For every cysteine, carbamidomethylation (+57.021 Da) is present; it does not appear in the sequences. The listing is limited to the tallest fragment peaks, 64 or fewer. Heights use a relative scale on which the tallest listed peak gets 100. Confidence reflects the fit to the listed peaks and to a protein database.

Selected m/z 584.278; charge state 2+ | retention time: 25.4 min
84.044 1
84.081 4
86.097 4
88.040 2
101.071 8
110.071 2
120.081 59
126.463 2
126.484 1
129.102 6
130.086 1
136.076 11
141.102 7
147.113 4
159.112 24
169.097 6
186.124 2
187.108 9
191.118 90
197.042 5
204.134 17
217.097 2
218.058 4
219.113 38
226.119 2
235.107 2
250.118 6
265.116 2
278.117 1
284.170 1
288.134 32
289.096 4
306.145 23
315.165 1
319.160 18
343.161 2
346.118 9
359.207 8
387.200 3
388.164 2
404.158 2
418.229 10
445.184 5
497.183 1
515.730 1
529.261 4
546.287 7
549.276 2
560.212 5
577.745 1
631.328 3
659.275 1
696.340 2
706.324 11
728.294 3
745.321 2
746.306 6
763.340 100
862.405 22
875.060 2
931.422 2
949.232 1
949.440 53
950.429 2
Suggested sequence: AFSVGCQVDGK (prob. 99%)
Modified residues: only the fixed ones
Formula: C49H78N14O17S
Explained intensity: 83%
Bond coverage: 9 of 10
Organism: Sordaria macrospora
Observed mass: 1166.541 Da
Labelled peaks:
84.044 → imm. Q-NH3
84.081 → imm. K-NH3
88.040 → imm. D
101.071 → imm. Q
120.081 → imm. F
129.102 → y1-H2O
130.086 → y1-NH3
147.113 → y1
186.124 → y2-H2O
187.108 → y2-NH3
191.118 → a2
204.134 → y2
217.097 → internal FS-H2O
218.058 → internal GC
219.113 → b2
235.107 → internal FS
288.134 → b3-H2O
289.096 → internal CQ
306.145 → b3
319.160 → y3
343.161 → internal QVD
346.118 → internal GCQ
387.200 → b4-H2O
388.164 → internal CQV
404.158 → internal SVGC
418.229 → y4
445.184 → internal VGCQ
529.261 → y5-NH3
546.287 → y5
706.324 → y6
763.340 → y7
862.405 → y8
931.422 → y9-H2O
949.440 → y9

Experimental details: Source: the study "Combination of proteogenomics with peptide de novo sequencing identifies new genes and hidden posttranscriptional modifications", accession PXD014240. Taxon: Sordaria macrospora. Sample conditions: strain: R19027 (wild type); genotype: wild type; genome: PRJNA391581; material: mycelium; time: 7 days; medium: BMM liquid medium; method: trypsin digestion, pH 8. Peptides were generated by digestion with trypsin.